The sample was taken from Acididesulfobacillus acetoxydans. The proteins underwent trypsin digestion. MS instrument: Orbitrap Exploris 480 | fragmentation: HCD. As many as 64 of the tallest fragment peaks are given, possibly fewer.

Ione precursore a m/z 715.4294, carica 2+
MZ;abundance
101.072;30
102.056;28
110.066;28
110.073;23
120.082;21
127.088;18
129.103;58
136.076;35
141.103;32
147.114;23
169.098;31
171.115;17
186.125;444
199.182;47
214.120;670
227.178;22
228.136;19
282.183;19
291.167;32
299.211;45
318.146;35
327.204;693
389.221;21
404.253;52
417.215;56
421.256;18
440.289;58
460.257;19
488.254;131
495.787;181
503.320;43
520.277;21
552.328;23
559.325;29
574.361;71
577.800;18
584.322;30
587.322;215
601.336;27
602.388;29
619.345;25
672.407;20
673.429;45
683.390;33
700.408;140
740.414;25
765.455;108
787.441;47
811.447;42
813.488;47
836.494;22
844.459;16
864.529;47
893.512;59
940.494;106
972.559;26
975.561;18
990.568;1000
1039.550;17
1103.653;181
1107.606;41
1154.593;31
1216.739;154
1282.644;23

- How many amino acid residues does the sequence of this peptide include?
  It contains 14 residues.

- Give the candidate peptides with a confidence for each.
  NVIIPGYVAVISGK
Certainty: secure
Could also be: nothing close

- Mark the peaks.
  [(129.10, "y1-H2O"), (136.08, "immonium Y"), (147.11, "y1"), (186.13, "a2"), (199.18, "internal II-CO"), (214.12, "b2"), (227.18, "internal II"), (291.17, "y3"), (299.21, "a3"), (318.15, "internal PGY"), (327.20, "b3"), (404.25, "y4"), (417.22, "internal PGYV"), (440.29, "b4"), (488.25, "internal PGYVA"), (495.79, "y10++"), (503.32, "y5"), (552.33, "y11++"), (574.36, "y6"), (587.32, "internal PGYVAV"), (673.43, "y7"), (836.49, "y8"), (893.51, "y9"), (972.56, "y10-H2O"), (990.57, "y10"), (1103.65, "y11"), (1216.74, "y12")]
Probable second peptide in the scan: GLLHYVGAEVDQVYLDKVK/3 at m/z 716.06, with b2 171.12, b4 421.26, b5 584.32, y5 602.39, b6 683.39, b7 740.41, y6 765.46, b8 811.45, y7 864.53, b9 940.49, y9 1107.61, b11 1154.59, b12 1282.64